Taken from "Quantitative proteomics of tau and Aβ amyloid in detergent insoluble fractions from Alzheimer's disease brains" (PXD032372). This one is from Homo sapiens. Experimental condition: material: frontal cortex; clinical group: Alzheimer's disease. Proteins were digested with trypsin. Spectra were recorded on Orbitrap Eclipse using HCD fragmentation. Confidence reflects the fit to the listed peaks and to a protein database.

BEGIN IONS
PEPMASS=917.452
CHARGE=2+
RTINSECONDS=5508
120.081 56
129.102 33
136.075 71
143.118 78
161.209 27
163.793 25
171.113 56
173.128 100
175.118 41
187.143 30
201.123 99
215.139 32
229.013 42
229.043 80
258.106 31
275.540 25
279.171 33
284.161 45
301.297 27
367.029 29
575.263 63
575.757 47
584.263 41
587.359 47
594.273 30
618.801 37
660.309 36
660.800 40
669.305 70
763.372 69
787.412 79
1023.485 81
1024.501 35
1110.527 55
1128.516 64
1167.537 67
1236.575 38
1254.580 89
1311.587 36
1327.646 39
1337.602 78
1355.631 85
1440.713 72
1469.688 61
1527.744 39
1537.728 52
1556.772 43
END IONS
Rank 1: AVTGYRDPYSGSTISLF
Est. probability: 99%
Also possible: n/a
Mods: none; Matched intensity: 55%; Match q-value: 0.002; Source protein: Plectin (PLEC, Q15149); Species: Homo sapiens; Neutral mass: 1832.889 Da
Peak annotations: 279.171 [y2] | 171.113 [b2] | 763.372 [b7] | 1023.485 [b9] | 1110.527 [b10] | 1167.537 [b11] | 1254.580 [b12] | 1355.631 [b13] | 575.263 [b11-18^2] | 575.757 [b11-17^2] | 1236.575 [b12-18] | 1337.602 [b13-18] | 669.305 [b13-18^2] | 1537.728 [b15-18] | 143.118 [a2] | 173.128 [internal-VT-28] | 187.143 [internal-TI-28] | 201.123 [internal-VT] | 215.139 [internal-TI] | 120.081 [immonium F] | 136.075 [immonium Y]